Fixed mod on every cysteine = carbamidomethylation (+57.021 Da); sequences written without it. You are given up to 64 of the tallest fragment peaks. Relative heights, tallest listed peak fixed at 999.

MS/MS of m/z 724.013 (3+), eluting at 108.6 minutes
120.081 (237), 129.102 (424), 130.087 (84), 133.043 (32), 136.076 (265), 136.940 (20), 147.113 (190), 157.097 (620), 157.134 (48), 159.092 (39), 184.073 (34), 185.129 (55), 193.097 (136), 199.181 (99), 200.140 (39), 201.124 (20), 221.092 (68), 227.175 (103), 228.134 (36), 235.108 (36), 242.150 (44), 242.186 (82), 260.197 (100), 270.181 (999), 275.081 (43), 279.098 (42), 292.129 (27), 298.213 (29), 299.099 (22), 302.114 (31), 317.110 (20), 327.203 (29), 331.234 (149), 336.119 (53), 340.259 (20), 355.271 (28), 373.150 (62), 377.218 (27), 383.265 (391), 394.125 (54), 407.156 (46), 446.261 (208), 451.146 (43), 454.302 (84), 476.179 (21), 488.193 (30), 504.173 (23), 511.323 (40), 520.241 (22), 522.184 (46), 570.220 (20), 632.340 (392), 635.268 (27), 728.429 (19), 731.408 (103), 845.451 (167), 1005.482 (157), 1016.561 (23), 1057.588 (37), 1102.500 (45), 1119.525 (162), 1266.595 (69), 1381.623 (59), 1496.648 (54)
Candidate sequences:
1. [Carbamyl]-LLLAGYDDFNCNVWDALK (confidence 0.99)
Modifications: carbamylation on the N-terminus
Chemical formula: C98H144N24O30S
Monoisotopic mass: 2169.0201 Da
Explained intensity: 92%
Cleavages seen: 17 of 17
Taxon: Homo sapiens
Precursor neutral mass: 2169.017 Da
Matched peaks: 270.181 [b2+], 157.097 [b1+], 129.102 [a1+], 632.340 [y5+], 383.265 [b3+], 136.076 [imm Y], 120.081 [imm F], 446.261 [y4+], 147.113 [y1+], 845.451 [y7+], 1119.525 [y9+], 1005.482 [y8+], 331.234 [y3+], 193.097 [int. GY-CO], 731.408 [y6+], 227.175 [int. LL], 260.197 [y2+], 199.181 [int. LL-CO], 130.087 [y1-NH3+], 454.302 [b4+], 242.186 [a2+], 1266.595 [y10+], 221.092 [int. GY], 373.150 [int. WDA], 1381.623 [y11+], 185.129 [int. LA], 1496.648 [y12+], 394.125 [int. YDD], 336.119 [int. GYD], 157.134 [int. LA-CO], 407.156 [int. AGYD], 1102.500 [y9-NH3+], 242.150 [int. LAG], 451.146 [int. GYDD], 275.081 [int. NC], 279.098 [int. YD], 511.323 [b5+], 159.092 [imm W], 133.043 [imm C(cam)], 302.114 [int. WD], 488.193 [int. NCNV], 298.213 [int. LLA], 355.271 [a3+], 292.129 [int. AGY]

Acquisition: Species: Homo sapiens. The sample: material: bladder tissue; method: LC-MS/MS, Q Exactive HF. The digesting enzyme was trypsin. The peptide ions were fragmented by HCD.